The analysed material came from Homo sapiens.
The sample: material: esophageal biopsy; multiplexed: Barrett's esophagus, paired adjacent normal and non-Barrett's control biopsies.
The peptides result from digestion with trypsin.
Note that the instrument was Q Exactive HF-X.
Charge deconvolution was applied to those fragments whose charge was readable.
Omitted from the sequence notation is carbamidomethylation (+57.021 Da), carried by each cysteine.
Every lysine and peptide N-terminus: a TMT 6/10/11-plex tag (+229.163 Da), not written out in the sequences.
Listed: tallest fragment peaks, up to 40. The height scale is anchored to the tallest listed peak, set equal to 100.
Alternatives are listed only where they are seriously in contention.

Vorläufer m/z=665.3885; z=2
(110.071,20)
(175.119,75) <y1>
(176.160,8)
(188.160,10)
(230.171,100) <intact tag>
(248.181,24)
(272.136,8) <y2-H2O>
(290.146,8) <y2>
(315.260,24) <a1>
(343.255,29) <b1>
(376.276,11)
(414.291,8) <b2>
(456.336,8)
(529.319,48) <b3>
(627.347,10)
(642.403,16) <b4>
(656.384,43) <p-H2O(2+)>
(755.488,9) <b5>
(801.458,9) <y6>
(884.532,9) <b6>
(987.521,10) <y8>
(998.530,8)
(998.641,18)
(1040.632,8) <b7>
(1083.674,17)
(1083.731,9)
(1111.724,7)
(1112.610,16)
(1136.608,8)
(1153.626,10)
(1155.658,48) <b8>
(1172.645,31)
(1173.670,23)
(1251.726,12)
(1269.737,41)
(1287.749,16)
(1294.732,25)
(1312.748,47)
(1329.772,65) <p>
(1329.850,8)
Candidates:
1. LADLIERDR - very strong
Modified residues: only the fixed ones
Elemental formula: C54[13C]4H101N16[15N]O18
Matched intensity: 57%
Bonds covered: 8 of 8
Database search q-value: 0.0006